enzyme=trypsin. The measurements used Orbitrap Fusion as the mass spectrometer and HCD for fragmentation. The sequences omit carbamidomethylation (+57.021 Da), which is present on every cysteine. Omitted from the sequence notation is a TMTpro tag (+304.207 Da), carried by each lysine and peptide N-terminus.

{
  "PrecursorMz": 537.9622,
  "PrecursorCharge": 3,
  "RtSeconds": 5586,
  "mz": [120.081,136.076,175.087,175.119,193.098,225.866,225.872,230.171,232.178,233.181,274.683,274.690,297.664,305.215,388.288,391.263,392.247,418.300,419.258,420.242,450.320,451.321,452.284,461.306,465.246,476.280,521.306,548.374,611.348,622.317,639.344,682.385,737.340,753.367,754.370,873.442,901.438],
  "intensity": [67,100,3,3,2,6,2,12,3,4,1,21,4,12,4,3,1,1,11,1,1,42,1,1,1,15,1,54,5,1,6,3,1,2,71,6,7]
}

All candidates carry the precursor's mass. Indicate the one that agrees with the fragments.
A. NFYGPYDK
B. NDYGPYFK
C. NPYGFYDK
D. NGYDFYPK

Option D. Totals of matched b and y ions: 2 for A, 3 for B, 2 for C and 8 for D.

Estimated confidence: firm, 99%
Fragment ions:
* 120.081 = imm. F
* 136.076 = imm. Y
* 274.690 = y2++
* 305.215 = whole tag
* 391.263 = a1
* 419.258 = b1
* 451.321 = y1
* 476.280 = b2
* 548.374 = y2
* 611.348 = a3
* 622.317 = b3-NH3
* 639.344 = b3
* 737.340 = b4-NH3
* 754.370 = b4
* 873.442 = a5
* 901.438 = b5